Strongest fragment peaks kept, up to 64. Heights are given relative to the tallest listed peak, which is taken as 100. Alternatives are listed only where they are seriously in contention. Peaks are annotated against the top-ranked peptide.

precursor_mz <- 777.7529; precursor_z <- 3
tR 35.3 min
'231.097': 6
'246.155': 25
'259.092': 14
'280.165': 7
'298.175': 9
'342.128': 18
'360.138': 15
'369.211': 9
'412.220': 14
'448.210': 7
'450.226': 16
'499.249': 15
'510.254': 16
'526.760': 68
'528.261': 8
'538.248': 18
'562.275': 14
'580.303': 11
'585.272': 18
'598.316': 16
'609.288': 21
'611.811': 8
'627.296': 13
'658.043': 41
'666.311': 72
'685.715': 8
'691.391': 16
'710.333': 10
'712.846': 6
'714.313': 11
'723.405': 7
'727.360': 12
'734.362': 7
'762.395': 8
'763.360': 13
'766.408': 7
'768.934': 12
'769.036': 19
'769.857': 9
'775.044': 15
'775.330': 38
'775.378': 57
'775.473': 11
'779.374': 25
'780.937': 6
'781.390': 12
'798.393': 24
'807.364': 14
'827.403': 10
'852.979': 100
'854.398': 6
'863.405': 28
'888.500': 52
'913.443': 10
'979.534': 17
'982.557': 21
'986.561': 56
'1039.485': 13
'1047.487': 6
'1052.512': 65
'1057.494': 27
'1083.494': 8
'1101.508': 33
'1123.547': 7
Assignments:
- 982.56: y10
- 768.93: y15(2+)
- 852.98: y17(2+)
- 888.50: y18(2+)
- 986.56: y20(2+)
- 658.04: y20(3+)
- 259.09: b2
- 360.14: b3
- 627.30: b6
- 342.13: b3-H2O
- 538.25: b5-H2O
- 609.29: b6-H2O
- 231.10: a2
- 280.17: int. TPV-H2O
- 298.18: int. TPV
- 369.21: int. TPVA
Rank 1: EETPVAPAPVETKPAAPVVAETK
Probability: 0.90
Chemical formula: C104H171N25O35
Bond coverage: 6 of 22
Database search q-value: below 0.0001
Order taken from the database: P4-V5, P7-A8, P9-K13, P14-K23

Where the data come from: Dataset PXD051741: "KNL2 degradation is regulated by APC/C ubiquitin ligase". Sample from Arabidopsis thaliana. Recorded for this sample: extract: IgG bead affinity purification, in-gel tryptic digest. Protease used: trypsin. Measured on maXis.